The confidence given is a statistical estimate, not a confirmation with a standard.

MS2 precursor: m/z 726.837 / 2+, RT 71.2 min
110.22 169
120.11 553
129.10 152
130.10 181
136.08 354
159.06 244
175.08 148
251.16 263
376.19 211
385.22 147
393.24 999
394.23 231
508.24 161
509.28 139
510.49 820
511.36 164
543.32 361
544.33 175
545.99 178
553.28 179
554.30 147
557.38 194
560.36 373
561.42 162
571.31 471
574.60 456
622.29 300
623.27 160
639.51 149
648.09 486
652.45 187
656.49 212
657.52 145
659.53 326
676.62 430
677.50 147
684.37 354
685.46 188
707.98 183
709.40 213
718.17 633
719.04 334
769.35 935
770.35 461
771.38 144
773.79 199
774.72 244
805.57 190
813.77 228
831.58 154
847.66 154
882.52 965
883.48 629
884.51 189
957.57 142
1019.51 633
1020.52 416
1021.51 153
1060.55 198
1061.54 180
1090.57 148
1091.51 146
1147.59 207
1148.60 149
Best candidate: TGFGAHLFNDW(diox)R (fairly confident)
Modified residues: dioxidation on W11; Calculated monoisotopic mass: 1451.6582 Da; Explained intensity: 65%; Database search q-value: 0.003; Order not shown by the fragments: none
Labelled peaks:
175.08  y1
393.24  y2
508.24  y3
622.29  y4
769.35  y5
882.52  y6
1019.51  y7
510.49  y7^2
1090.57  y8
545.99  y8^2
1147.59  y9
574.60  y9^2
648.09  y10^2
676.62  y11^2
159.06  b2
571.31  b6
684.37  b7
831.58  b8
1060.55  b10
376.19  y2-NH3
553.28  b6-H2O
718.17  parent-H2O^2
110.22  immonium H
120.11  immonium F
394.23  y2 M+1
623.27  y4 M+1
685.46  b7 M+1
770.35  y5 M+1
883.48  y6 M+1
1020.52  y7 M+1
1148.60  y9 M+1

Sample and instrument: Proteins were subjected to digestion with trypsin. Instrument: Orbitrap Fusion, HCD. The fragment scans are low resolution (about ±0.5 m/z).